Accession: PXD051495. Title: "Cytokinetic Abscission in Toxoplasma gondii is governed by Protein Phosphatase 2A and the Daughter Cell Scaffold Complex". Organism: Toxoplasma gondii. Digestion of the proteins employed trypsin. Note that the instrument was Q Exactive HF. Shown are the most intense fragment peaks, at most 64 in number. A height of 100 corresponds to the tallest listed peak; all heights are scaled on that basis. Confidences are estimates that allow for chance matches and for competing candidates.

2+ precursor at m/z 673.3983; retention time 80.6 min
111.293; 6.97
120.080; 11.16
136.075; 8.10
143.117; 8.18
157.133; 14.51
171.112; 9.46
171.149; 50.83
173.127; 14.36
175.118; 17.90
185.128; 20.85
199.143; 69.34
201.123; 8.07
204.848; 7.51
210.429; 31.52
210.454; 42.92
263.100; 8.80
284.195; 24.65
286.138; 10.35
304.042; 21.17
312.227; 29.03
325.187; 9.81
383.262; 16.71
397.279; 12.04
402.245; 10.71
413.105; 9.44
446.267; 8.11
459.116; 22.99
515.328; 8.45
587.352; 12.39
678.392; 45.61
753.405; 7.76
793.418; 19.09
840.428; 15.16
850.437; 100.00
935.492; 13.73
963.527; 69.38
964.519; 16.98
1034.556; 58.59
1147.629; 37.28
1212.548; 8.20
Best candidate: VVLALGDYLQVR
How sure: confident, 99%
Mods: none; Molecular formula: C62H104N16O17; Calculated monoisotopic mass: 1344.7765 Da; Mass error: +4.1 ppm; Bonds covered: 9 of 11; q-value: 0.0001; Measured neutral mass: 1344.782 Da
Labelled peaks:
175.118: y1
402.245: y3
515.328: y4
678.392: y5
793.418: y6
850.437: y7
963.527: y8
1034.556: y9
1147.629: y10
199.143: b2
312.227: b3
383.262: b4
171.149: a2
143.117: int(LG-CO)
157.133: int(LA-CO)
171.112: int(LG)
185.128: int(LA)
284.195: int(VLA)
286.138: int(LGD)
397.279: int(VLAL)
136.075: Imm-Y